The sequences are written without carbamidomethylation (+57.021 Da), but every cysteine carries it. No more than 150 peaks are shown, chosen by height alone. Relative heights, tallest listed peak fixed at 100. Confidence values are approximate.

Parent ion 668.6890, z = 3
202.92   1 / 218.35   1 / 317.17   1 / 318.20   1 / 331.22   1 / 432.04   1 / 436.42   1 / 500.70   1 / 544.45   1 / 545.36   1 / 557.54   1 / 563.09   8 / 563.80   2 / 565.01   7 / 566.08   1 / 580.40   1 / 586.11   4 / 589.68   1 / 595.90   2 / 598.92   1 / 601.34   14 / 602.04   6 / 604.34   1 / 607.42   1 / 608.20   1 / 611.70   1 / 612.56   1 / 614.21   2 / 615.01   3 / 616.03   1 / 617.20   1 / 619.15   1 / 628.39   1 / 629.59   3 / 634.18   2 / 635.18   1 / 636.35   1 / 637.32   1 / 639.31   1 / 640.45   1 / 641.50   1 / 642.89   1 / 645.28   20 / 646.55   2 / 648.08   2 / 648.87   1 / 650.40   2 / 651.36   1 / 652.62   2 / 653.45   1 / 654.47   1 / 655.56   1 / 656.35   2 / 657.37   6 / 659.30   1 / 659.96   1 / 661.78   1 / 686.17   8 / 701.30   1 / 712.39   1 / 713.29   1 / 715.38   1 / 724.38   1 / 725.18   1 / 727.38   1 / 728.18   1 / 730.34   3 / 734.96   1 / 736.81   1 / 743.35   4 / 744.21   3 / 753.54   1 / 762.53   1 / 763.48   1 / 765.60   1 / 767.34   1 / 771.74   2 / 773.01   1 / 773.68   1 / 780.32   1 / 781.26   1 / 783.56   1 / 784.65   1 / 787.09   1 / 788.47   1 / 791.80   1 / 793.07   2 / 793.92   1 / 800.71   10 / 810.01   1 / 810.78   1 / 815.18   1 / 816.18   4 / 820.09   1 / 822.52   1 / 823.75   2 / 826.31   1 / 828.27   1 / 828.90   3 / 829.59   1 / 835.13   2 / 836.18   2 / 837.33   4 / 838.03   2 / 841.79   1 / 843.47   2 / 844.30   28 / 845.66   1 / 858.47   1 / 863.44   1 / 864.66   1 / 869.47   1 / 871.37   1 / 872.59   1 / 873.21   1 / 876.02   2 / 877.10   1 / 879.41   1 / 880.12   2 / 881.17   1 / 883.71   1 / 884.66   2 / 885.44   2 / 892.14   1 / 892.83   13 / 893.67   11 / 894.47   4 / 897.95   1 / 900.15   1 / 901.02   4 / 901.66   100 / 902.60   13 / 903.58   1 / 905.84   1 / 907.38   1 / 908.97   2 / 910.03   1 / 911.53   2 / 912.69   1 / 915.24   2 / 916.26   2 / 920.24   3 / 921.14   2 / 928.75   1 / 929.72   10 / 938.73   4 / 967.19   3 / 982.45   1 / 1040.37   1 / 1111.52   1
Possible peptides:
  AMDSNDLEKERGITILAK, probability 99%
Modified residues: none
Chemical formula: C84H146N24O30S
Precursor mass error: +4.7 ppm
Share of listed intensity explained: 53%
Bond coverage: 10 of 17
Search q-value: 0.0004
Source protein: Large ribosomal subunit assembly factor BipA (bipA, A0A2T5IRC9)
Measured neutral mass: 2003.045 Da
Ion assignments: 565.01 = y10^2, 629.59 = y11^2, 686.17 = y12^2, 743.35 = y13^2, 800.71 = y14^2, 844.30 = y15^2, 563.09 = y15^3, 901.66 = y16^2, 601.34 = y16^3, 967.19 = y17^2, 837.33 = b15^2, 929.72 = b17^2, 645.28 = b11^2 or y17^3, 892.83 = y16-H2O^2 or y16-NH3^2

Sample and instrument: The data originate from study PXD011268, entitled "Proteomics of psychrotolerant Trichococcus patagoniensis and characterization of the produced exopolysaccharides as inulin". Source organism: Trichococcus patagoniensis. Sample conditions: strain: DSM 18806T; material: cells; treatment: growth at 0 °C; extract: French press lysate, in-gel tryptic digest; fraction: gel slice b. The proteins had been digested by trypsin. Run on LTQ Orbitrap, fragmented with CID. MS2 resolution: low (0.5 m/z tolerance).